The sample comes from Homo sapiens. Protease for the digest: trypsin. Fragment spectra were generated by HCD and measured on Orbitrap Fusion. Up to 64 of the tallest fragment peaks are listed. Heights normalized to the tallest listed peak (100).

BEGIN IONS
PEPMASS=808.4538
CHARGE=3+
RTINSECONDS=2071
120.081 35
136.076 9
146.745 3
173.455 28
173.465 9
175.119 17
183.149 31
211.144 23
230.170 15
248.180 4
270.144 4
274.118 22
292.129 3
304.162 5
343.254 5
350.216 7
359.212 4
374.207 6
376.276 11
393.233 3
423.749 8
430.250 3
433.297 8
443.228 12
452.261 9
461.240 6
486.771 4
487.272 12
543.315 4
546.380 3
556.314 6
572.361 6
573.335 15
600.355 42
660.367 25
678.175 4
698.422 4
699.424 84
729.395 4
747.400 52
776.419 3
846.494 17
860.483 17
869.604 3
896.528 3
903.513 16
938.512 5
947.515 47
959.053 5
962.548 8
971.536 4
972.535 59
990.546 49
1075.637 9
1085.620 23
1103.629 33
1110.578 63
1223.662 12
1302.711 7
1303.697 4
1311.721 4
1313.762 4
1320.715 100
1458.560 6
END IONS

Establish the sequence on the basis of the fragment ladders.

Taking the precursor at m/z 808.4538 with its charge of 3+, we get a neutral mass of 2422.340 Da.

y series, read from the C-terminus, starting from water plus a proton (19.018):
y1 175.119: +156.101 = R
y ion 573.335: +398.216 = unidentified residues
y ion 660.367: +87.032 = S
y ion 747.400: +87.033 = S
y ion 860.483: +113.083 = L/I
y ion 947.515: +87.032 = S
y ion 1110.578: +163.063 = Y
y ion 1223.662: +113.084 = L/I
y ion 1320.715: +97.053 = P
The last y ion falls 1102.63 short of MH+, which corresponds to unidentified residues

Series: b; read from: N-terminus; start: a proton (1.007):
b1 359.212: +358.205 = E with the terminal +229.16
b2 430.250: +71.038 = A
b3 487.272: +57.022 = G
b4 600.355: +113.083 = L/I
b5 699.424: +99.069 = V
b6 846.494: +147.070 = F
b7 903.513: +57.019 = G
b8 990.546: +87.033 = S
b9 1103.629: +113.083 = L/I
b11 1313.762: +210.133 = tentatively L/I + P, order unknown

So far the sequence reads [TMT6plex]-EAGLVFGSLPLYSLSS<398.216>R, with masses in place of the unread parts. L = Leu or Ile.

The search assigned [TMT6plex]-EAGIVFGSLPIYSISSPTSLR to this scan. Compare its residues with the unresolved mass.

The gap of 398.216 is PTSL, calculated 398.217.
The whole peptide comes to 2422.331 Da, against 2422.340 measured.

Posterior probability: 0.99
Identified fragments: 120.081 -> imm. F, 136.076 -> imm. Y, 175.119 -> y1+, 183.149 -> internal LP-CO, 211.144 -> internal LP, 230.170 -> cleaved tag, 274.118 -> internal FGS-H2O, 292.129 -> internal FGS, 359.212 -> b1+, 374.207 -> y7++, 430.250 -> b2+, 461.240 -> internal PIYS, 487.272 -> b3+, 556.314 -> y5-NH3+, 572.361 -> a4+, 573.335 -> y5+, 600.355 -> b4+, 660.367 -> y6+, 699.424 -> b5+, 729.395 -> y7-H2O+, 747.400 -> y7+, 846.494 -> b6+, 860.483 -> y8+, 903.513 -> b7+, 947.515 -> y9+, 962.548 -> a8+, 972.535 -> b8-H2O+, 990.546 -> b8+, 1075.637 -> a9+, 1085.620 -> b9-H2O+, 1103.629 -> b9+, 1110.578 -> y10+, 1223.662 -> y11+, 1302.711 -> y12-H2O+, 1303.697 -> y12-NH3+, 1313.762 -> b11+, 1320.715 -> y12+